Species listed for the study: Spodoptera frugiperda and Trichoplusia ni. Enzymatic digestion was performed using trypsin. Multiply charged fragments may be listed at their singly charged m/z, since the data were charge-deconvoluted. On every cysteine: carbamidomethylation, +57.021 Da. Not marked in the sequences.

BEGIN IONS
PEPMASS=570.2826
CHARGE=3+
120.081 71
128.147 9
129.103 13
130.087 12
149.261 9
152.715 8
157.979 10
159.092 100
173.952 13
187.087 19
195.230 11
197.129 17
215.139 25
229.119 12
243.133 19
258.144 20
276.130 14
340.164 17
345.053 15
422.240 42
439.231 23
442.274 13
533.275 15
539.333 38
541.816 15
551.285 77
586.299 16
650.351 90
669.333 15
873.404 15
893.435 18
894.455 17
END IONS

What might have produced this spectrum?
VPNQFTEGWVEFQK (confidence 0.99)

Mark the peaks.
imm F (120.081), y1-H2O (129.103), y1-NH3 (130.087), imm W (159.092), b2 (197.129), int VE (229.119), y2-NH3 (258.144), int PNQ (340.164), y3 (422.240), b4 (439.231), y4-H2O (533.275), y4 (551.285), b5 (586.299), y5 (650.351), b6-H2O (669.333), b8 (873.404)

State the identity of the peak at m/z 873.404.
m/z 873.404 represents b8, namely the first 8 residues (VPNQFTEG), charge 1+.

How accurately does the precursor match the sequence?
Theory gives m/z 570.2825; the error is then +0.2 ppm.

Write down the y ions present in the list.
y3, y4 and y5.